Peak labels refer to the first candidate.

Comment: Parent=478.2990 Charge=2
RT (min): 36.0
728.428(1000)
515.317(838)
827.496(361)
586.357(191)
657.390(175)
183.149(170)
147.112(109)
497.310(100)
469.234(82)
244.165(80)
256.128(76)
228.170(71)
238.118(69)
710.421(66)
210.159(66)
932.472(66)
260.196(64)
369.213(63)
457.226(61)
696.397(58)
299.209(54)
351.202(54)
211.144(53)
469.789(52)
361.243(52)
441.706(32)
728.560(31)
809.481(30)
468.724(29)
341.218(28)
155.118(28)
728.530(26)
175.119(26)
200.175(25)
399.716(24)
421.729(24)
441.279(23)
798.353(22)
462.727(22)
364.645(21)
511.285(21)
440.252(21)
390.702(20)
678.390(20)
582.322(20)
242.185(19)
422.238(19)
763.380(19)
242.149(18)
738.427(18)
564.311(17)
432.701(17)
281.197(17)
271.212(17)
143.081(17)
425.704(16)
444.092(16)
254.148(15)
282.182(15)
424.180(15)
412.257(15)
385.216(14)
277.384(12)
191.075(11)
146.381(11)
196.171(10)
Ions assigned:
y8 728.428
y5 515.317
y9 827.496
y6 586.357
y7 657.390
y1 147.112
y5-H2O 497.310
internal PGT 256.128
b2 228.170
internal PGT-H2O 238.118
y8-H2O 710.421
b2-H2O 210.159
y2 260.196
internal PGTL 369.213
b8 696.397
b3 299.209
b2-NH3 211.144
p-NH3^2 469.789
y3 361.243
b9 809.481
a2 200.175
b5 441.279
b8-H2O 678.390
y2-H2O 242.185
internal VAA 242.149
b3-H2O 281.197
a3 271.212
internal AA 143.081
b3-NH3 282.182
Sequence: KVAAAPGTLK [high]
Mods: none; Molecular formula: C43H78N12O12; Theoretical neutral mass: 954.5862 Da; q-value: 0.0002; Measured neutral mass: 954.583 Da

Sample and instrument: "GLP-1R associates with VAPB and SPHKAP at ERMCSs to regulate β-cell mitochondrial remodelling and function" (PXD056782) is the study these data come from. The sample was prepared from Rattus norvegicus. The sample: material: beta cell line (insulinoma cells); extract: anti-FLAG co-immunoprecipitate, on-bead tryptic digest. Proteins were proteolysed with trypsin. Note that the data were acquired on Q Exactive with HCD fragmentation.